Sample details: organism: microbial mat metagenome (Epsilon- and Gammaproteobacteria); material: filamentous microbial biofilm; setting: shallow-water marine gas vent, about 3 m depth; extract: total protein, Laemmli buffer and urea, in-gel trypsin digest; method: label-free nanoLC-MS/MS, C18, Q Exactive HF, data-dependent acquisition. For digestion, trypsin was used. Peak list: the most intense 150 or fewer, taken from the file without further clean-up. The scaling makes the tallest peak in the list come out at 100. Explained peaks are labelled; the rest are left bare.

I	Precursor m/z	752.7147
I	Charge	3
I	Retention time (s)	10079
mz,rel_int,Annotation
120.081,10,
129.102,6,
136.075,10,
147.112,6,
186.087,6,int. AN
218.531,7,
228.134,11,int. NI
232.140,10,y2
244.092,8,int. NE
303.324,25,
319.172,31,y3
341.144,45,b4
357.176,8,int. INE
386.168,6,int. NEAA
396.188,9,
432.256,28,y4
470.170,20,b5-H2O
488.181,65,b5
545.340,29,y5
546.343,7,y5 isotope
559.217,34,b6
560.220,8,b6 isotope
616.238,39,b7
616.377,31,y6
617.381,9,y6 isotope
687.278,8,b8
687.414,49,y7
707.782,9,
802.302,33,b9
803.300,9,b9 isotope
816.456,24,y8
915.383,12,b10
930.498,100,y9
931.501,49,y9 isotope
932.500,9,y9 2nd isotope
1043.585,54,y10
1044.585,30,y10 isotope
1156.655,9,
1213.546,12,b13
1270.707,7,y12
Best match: (-17.03)-QTAGM(+15.99)AGADLANIINEAALLSGR
P(correct): 99%
Also possible: none in contention
Intensity explained: 90% | Bond coverage: 17 of 22 | Measured neutral mass: 2255.122 Da